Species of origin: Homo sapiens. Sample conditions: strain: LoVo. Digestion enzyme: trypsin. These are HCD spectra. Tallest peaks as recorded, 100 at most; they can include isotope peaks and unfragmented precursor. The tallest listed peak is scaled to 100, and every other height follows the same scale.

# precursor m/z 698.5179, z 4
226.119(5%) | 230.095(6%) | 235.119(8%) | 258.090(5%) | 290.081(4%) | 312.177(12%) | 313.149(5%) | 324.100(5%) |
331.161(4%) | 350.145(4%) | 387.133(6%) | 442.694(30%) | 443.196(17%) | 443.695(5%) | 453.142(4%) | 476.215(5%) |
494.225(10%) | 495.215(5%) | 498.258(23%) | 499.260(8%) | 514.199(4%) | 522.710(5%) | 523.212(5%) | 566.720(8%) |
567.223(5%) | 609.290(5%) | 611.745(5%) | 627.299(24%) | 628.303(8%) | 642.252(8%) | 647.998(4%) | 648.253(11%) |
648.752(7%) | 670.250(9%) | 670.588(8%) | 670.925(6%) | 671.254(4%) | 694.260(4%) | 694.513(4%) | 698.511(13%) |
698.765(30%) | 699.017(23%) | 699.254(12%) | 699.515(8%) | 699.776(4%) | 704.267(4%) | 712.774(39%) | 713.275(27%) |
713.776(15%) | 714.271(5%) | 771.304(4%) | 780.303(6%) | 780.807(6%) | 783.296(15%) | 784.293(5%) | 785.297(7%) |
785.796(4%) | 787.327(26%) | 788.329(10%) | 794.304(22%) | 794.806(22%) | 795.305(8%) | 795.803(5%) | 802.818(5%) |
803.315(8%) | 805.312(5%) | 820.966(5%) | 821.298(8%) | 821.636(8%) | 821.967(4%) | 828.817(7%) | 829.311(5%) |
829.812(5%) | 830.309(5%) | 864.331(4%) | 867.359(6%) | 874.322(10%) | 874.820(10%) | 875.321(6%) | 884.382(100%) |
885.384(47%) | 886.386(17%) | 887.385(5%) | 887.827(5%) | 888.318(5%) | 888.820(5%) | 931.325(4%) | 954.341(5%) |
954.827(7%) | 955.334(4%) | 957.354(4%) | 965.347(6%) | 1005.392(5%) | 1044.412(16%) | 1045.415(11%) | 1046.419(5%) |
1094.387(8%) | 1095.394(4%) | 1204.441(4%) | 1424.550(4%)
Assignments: 230.095 is internal C(+57.02)P-CO, 235.119 is internal PH, 258.090 is internal C(+57.02)P, 290.081 is internal C(+57.02)E, 312.177 is y2+, 313.149 is b3-H2O+, 324.100 is internal YC(+57.02), 331.161 is b3+, 350.145 is internal PHD, 387.133 is internal C(+57.02)EP, 442.694 is y6++, 443.196 is y6++ isotope, 443.695 is y6++ 2nd isotope, 453.142 is internal YC(+57.02)E, 476.215 is b4-H2O+, 494.225 is b4+, 498.258 is y3+, 499.260 is y3+ isotope, 514.199 is y7-NH3++, 522.710 is y7++, 523.212 is y7++ isotope, 566.720 is b9++, 567.223 is internal DKYC(+57.02), 609.290 is y4-H2O+, 627.299 is y4+, 628.303 is y4+ isotope, 642.252 is internal PHDYE, 647.998 is y18++++, 648.253 is b10++, 648.752 is b10++ isotope, 670.250 is y14+++, 670.588 is y14+++ isotope, 670.925 is y14+++ 2nd isotope, 671.254 is y14+++ 3rd isotope, 694.260 is precursor-NH3++++, 694.513 is precursor-NH3++++ isotope, 698.511 is precursor++++, 698.765 is precursor++++ isotope, 699.017 is precursor++++ 2nd isotope, 704.267 is b11-NH3++, 712.774 is b11++, 713.275 is b11++ isotope, 713.776 is b11++ 2nd isotope, 783.296 is b6+, 784.293 is b6+ isotope, 785.297 is b12-H2O++, 785.796 is b12-H2O++ isotope, 787.327 is y5+, 788.329 is y5+ isotope, 794.304 is b12++, 794.806 is b12++ isotope, 795.305 is b12++ 2nd isotope, 795.803 is b12++ 3rd isotope, 805.312 is internal PHDYEY, 820.966 is y17+++, 821.298 is y17+++ isotope, 821.636 is y17+++ 2nd isotope, 821.967 is y17+++ 3rd isotope, 867.359 is y6-NH3+, 874.322 is b13++, 874.820 is b13++ isotope, 875.321 is b13++ 2nd isotope, 884.382 is y6+, 885.384 is y6+ isotope, 886.386 is y6+ 2nd isotope, 887.385 is y6+ 3rd isotope, 887.827 is y12++, 954.341 is b14++, 1044.412 is y7+, 1045.415 is y7+ isotope, 1046.419 is y7+ 2nd isotope, 1204.441 is y8+, 1424.550 is b11+
Plausible peptides:
  SDKYC(+57.02)EPHDYEYC(+57.02)C(+57.02)PC(+57.02)EWHR, 0.99
Modified residues: carbamidomethylation on C5, carbamidomethylation on C13, carbamidomethylation on C14 and carbamidomethylation on C16 | Molecular formula: C118H159N33O39S4 | Calculated mass: 2790.0356 Da | Matched intensity: 85% | Bonds covered: 15 of 19 | Precursor neutral mass: 2790.042 Da